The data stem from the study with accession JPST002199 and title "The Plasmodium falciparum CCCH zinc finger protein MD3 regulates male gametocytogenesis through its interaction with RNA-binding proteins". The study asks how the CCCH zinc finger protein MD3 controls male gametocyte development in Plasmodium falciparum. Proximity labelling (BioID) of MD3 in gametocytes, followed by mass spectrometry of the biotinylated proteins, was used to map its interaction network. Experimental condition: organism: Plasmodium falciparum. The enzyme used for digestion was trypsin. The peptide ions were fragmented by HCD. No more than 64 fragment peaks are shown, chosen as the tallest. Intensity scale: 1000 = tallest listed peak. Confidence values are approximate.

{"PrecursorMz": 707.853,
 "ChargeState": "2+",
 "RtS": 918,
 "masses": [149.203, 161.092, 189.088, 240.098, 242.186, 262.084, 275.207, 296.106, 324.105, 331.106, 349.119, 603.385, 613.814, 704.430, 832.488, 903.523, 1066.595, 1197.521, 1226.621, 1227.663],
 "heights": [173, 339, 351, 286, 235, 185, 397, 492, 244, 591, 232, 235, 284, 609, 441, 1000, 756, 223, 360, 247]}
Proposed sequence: STC[Carbamidomethyl]YAQTSQIKK 99%
PTMs: carbamidomethylation on C3 | Chemical formula: C59H99N17O21S | Share of listed intensity explained: 78% | Bond coverage: 7 of 11 | Observed mass: 1413.691 Da
Peak annotations:
ion	m/z
y8	903.523
y9	1066.595
y6	704.430
b3-H2O	331.106
y7	832.488
y2	275.207
y10	1226.621
b2	189.088
a2	161.092
y10²⁺	613.814
internal IK	242.186
y5	603.385
b3	349.119
internal TC[Carbamidomethyl]	262.084